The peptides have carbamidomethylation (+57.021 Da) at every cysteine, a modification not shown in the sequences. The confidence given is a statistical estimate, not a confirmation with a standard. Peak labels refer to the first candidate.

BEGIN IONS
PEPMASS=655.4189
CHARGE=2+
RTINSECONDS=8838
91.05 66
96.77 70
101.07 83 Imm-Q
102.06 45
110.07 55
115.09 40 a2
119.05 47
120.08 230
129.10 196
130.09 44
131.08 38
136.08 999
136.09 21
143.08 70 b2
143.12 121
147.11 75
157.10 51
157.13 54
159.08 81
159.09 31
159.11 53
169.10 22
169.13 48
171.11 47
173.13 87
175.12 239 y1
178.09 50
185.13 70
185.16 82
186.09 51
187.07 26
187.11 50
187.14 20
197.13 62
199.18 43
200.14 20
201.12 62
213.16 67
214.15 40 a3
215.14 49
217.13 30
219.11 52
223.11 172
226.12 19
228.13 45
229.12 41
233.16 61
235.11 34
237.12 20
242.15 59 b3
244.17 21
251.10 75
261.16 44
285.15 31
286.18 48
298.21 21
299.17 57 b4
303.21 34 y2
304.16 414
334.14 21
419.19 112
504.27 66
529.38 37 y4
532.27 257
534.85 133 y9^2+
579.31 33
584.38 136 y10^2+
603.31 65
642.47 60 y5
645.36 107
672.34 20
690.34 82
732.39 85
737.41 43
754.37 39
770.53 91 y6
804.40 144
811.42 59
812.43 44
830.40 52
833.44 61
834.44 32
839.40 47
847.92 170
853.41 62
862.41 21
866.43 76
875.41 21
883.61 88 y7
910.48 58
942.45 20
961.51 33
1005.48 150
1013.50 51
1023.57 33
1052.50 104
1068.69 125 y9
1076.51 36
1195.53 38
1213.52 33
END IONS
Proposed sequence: AAVGQLQLLIKR (prob. 99%)
PTMs: none
Formula: C59H108N18O15
Theoretical neutral mass: 1308.8242 Da
Explained intensity: 16%
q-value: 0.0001
Precursor neutral mass: 1308.823 Da
Order not fixed by the main ion series: none

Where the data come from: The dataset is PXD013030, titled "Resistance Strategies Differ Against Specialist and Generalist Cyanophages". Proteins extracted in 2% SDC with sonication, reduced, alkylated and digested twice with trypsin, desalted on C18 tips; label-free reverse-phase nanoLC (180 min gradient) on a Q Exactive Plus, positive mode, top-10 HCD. The sample: organism: Synechococcus; treatment: cyanophage infection. Proteins were proteolysed with trypsin. Precursor fragmentation: HCD.